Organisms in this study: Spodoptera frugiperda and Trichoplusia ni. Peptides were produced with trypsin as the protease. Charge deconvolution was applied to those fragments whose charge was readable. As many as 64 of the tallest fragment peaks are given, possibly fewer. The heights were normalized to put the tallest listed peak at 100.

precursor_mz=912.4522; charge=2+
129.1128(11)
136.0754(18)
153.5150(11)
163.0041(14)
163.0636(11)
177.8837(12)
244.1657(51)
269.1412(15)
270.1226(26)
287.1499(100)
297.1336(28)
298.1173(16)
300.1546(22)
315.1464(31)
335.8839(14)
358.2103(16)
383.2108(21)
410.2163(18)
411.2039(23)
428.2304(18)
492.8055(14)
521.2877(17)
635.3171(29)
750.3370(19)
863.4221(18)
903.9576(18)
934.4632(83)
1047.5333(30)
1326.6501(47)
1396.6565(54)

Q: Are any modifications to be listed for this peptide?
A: None to report.

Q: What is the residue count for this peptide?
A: Its length is 15 residues.

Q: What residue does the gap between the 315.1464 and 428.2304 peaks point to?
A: It works out to 113.0840, which fits leucine or isoleucine (L/I) (residue mass 113.0841).

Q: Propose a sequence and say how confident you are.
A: QWLADYLAIDNYNPK, 99%

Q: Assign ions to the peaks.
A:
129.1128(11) unknown
136.0754(18) immonium Y
153.5150(11) unknown
163.0041(14) unknown
163.0636(11) unknown
177.8837(12) unknown
244.1657(51) y2
269.1412(15) unknown
270.1226(26) unknown
287.1499(100) a2
297.1336(28) b2-H2O
298.1173(16) b2-NH3
300.1546(22) LAD internal
315.1464(31) b2
335.8839(14) unknown
358.2103(16) y3
383.2108(21) unknown
410.2163(18) b3-H2O
411.2039(23) b3-NH3
428.2304(18) b3
492.8055(14) unknown
521.2877(17) unknown
635.3171(29) y5
750.3370(19) y6
863.4221(18) y7
903.9576(18) unknown
934.4632(83) y8
1047.5333(30) y9
1326.6501(47) unknown
1396.6565(54) y12

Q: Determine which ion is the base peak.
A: m/z 287.1499 is assigned as a2, that is, the first 2 residues (QW), charge 1+, minus CO.

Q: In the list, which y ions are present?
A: y2, y3, y5, y6, y7, y8, y9 and y12.

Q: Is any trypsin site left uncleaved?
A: Missed cleavages: none.

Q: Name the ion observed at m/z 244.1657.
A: The peak at m/z 244.1657 is y2: the last 2 residues (PK), charge 1+.